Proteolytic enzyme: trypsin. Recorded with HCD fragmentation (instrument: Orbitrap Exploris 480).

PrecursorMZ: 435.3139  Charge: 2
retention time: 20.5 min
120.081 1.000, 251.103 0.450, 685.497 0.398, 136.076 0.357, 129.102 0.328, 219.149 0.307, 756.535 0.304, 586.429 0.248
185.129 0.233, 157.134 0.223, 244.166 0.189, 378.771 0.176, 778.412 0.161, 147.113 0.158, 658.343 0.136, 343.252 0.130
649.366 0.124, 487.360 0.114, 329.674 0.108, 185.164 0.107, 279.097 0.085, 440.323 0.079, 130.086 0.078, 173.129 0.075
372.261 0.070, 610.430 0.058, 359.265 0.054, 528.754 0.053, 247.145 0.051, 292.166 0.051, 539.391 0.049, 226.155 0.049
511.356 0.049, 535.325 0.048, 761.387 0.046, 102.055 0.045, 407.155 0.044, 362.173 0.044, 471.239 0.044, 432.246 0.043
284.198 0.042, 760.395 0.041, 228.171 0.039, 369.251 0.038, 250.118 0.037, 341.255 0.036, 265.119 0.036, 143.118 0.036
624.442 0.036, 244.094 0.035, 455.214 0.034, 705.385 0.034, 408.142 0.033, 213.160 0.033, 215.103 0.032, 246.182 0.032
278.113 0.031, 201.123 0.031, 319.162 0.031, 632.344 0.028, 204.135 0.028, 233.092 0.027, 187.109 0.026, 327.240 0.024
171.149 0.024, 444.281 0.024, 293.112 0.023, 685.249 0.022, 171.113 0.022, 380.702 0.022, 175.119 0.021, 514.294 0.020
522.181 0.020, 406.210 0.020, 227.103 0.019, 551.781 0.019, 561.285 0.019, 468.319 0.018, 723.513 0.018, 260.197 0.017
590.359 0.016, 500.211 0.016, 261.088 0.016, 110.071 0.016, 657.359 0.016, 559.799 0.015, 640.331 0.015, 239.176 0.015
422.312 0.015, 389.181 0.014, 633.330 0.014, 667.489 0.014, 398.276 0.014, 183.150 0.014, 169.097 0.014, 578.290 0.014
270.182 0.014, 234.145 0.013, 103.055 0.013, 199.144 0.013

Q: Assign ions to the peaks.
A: 147.113: y1 +K, 246.182: y2 +V, 359.265: y3 +L, 487.360: y4 +K, 586.429: y5 +V, 685.497: y6 +V, 343.252: y6²⁺, 756.535: y7 +A, 378.771: y7²⁺, 185.129: b2 +LA, 284.198: b3 +V, 511.356: b5 +VK, 624.442: b6 +L, 723.513: b7 +V, 129.102: y1-H2O, 130.086: y1-NH3, 228.171: y2-H2O, 341.255: y3-H2O, 157.134: a2, 270.182: internal-AVV, 327.240: internal-VVK, 398.276: internal-AVVK, 440.323: internal-VVKL

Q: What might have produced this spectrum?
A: {"LAVVKLVK": 0.99}
Another precursor seems to contribute: FVDYENYKPK, charge 3, m/z 434.88; its peaks: 244.166: y2, 247.145: b2, 362.173: b3, 372.261: y3, 535.325: y4, 649.366: y5, 778.412: y6